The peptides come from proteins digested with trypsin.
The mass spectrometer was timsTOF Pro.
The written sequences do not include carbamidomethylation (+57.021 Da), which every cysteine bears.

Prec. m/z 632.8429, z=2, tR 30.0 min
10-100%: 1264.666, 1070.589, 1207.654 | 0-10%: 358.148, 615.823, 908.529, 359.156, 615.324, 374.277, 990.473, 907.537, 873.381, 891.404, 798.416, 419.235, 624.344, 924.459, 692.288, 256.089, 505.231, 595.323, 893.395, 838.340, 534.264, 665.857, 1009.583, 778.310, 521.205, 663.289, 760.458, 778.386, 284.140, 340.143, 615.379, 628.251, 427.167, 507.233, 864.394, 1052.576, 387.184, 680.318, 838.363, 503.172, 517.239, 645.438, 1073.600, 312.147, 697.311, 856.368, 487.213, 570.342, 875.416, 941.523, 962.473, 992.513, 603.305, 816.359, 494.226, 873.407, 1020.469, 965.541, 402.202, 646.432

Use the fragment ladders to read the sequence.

A neutral mass of 1263.671 Da follows from the precursor at m/z 632.8429 with charge 2+.

y series, read from the C-terminus, beginning at water plus a proton (19.018):
y 374.277: +355.259 = an unresolved gap
y 645.438: +271.161 = an unresolved gap
y 760.458: +115.020 = D
y 907.537: +147.079 = F
y 1070.589: +163.052 = Y
y 1207.654: +137.065 = H
Mass difference, last y ion to MH+: 57.02 = G

We read the b series from the N-terminus, starting from a proton (1.007):
b 358.148: +357.141 = an unresolved gap
b 778.310: +420.162 = an unresolved gap
b 891.404: +113.094 = L/I
b 990.473: +99.069 = V
(MH+ - H2O) less the final b ion: 256.19 = perhaps K + K

Joining the ladders at b 778.310 and y 645.438: 158.06 = possibly A + S, or G + T

Reading, N- to C-terminus: GHYFD[158.06 Da]LV[256.19 Da] (unresolved stretches are given as masses). Each L may be isoleucine.

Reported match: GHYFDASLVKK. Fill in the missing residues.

AS weighs 158.069, for the gap of 158.06.
KK weighs 256.190, for the gap of 256.19.
Calculated mass 1263.661 Da; observed 1263.671 Da.

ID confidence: fairly confident
Peak identities: 340.143 = b3-H2O, 358.148 = b3, 374.277 = y3, 487.213 = b4-H2O, 595.323 = y10-H2O++, 645.438 = y6, 760.458 = y7, 778.310 = b7, 873.381 = b8-H2O, 891.404 = b8, 907.537 = y8, 962.473 = a9, 990.473 = b9, 1052.576 = y9-H2O, 1070.589 = y9, 1207.654 = y10, 1264.666 = p